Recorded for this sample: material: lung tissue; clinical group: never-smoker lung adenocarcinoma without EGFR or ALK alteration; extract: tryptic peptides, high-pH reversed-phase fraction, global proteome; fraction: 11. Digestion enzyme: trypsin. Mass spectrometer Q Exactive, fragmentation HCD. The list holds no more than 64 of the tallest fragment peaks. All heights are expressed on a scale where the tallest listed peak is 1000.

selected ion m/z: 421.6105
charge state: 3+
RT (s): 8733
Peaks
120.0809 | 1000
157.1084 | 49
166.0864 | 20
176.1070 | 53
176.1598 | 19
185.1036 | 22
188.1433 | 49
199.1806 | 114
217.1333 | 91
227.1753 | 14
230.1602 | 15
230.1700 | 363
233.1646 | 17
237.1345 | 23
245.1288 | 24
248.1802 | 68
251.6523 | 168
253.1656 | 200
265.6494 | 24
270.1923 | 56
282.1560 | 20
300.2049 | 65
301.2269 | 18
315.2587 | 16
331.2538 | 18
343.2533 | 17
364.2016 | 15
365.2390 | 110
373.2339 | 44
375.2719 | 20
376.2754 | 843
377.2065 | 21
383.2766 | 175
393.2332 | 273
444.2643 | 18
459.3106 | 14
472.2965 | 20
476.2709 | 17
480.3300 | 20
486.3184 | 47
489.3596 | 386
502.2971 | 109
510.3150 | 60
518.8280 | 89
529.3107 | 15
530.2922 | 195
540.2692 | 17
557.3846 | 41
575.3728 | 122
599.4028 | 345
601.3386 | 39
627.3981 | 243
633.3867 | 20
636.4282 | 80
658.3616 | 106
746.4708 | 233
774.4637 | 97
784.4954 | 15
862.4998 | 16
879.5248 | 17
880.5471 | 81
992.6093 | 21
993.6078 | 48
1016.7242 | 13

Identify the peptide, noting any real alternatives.
  IIRPFFLK[TMT6plex] - very high

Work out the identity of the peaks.
  376.2754 y1
  489.3596 y2
  636.4282 y3
  880.5471 y5
  518.8280 y6 2+
  575.3728 y7 2+
  227.1753 b2
  383.2766 b3
  480.3300 b4
  627.3981 b5
  774.4637 b6
  510.3150 y6-NH3 2+
  199.1806 a2
  599.4028 a5
  746.4708 a6
  217.1333 internal PF-CO
  245.1288 internal PF
  270.1923 internal IR
  120.0809 imm F
  230.1700 cleaved tag